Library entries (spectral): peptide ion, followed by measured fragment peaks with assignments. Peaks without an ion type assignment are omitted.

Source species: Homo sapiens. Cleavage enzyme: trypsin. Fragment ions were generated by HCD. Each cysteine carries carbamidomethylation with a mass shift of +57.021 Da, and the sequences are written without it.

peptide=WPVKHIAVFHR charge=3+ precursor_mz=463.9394
110.072 / 25 immonium H
120.082 / 8 immonium F
159.093 / 100 immonium W
175.120 / 42 y1
312.181 / 14 y2
383.207 / 7 b3
401.909 / 12 y10+++
408.232 / 7 b7-NH3++
440.254 / 20 y7++
458.264 / 11 prec-NH3+++
459.249 / 51 y3
494.278 / 14 b4-NH3
504.302 / 8 y8++
558.319 / 48 y4
629.356 / 84 y5
742.441 / 36 y6
879.501 / 32 y7
880.503 / 32 y7 isotope
1007.596 / 6 y8
Confidence in the match: 99%

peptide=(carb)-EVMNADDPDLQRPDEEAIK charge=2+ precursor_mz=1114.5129
129.102 / 8 y1-H2O
130.087 / 7 y1-NH3
147.113 / 23 y1
173.056 / 14 b1
260.197 / 17 y2
272.124 / 43 b2
331.235 / 12 y3
345.160 / 8 internal-VMN
403.164 / 15 b3
416.142 / 8 internal-NADD
460.276 / 6 y4
517.206 / 11 b4
588.244 / 18 b5
589.319 / 13 y5
599.826 / 3 y10++
705.864 / 100 y12++
763.378 / 28 y13++
801.399 / 10 y7
957.498 / 6 y8
978.949 / 15 y17++
1028.489 / 14 y18++
1028.986 / 28 y18++ isotope
1105.509 / 22 prec-H2O++
1105.998 / 100 prec-NH3++
1198.643 / 15 y10
1410.725 / 43 y12
1427.618 / 7 b12
1428.622 / 8 b12 isotope
1525.751 / 10 y13
1639.716 / 4 b14
1711.807 / 7 y15
1825.839 / 4 y16
1968.833 / 3 b17
1969.830 / 6 b17 isotope
Confidence in the match: 99%